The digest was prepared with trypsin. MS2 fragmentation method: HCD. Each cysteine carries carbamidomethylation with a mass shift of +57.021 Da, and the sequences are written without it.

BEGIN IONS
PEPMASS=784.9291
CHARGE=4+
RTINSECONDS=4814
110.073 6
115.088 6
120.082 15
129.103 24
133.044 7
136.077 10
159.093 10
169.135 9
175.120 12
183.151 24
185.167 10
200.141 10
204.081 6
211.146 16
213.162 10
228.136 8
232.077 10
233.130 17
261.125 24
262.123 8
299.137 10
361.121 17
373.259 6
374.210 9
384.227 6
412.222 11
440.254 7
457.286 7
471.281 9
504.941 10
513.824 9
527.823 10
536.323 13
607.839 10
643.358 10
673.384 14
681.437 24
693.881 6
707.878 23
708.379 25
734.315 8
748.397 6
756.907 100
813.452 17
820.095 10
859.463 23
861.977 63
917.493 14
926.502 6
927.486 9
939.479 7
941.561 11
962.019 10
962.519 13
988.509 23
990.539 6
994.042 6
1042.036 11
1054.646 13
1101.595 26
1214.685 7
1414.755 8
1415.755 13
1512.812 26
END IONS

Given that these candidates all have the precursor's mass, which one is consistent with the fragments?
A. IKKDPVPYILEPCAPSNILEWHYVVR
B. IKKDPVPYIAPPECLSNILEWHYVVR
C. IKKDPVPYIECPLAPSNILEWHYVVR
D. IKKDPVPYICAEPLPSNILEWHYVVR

Result: D, IKKDPVPYICAEPLPSNILEWHYVVR. Count the b and y ions that match: 21 for A, 18 for B, 21 for C and 27 for D.

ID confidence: 99%
Fragment matches: 756.907 y12^2 | 861.977 y14^2 | 1101.595 y8 | 1512.812 y12 | 708.379 y11^2 | 261.125 int. PY | 183.151 int. PL-CO | 681.437 b6 | 988.509 y7 | 707.878 b12^2 | 859.463 y6 | 361.121 int. CAE | 813.452 y13^2 | 233.130 int. PY-CO | 211.146 int. PL | 673.384 y5 | 917.493 y15-H2O^2 | 962.519 b17^2 13C | 1054.646 b9 | 536.323 y4 | 1415.755 y11 | 175.120 y1 | 941.561 b8 | 1042.036 y17^2 | 412.222 int. LPSN | 643.358 b11^2 | 136.077 immonium Y | 527.823 b9^2 | 607.839 b10^2 | 232.077 int. CA | 962.019 b17^2 | 504.941 y12^3 | 299.137 int. PSN | 159.093 immonium W | 200.141 int. NI-CO | 471.281 b8^2 | 374.210 int. PYI | 228.136 int. NI | 1414.755 b12 | 440.254 int. KDPV | 1214.685 y9 | 133.044 immonium C(cam) | 373.259 y3 | 748.397 y12-NH3^2 | 204.081 int. CA-CO | 926.502 y15^2 | 110.073 immonium H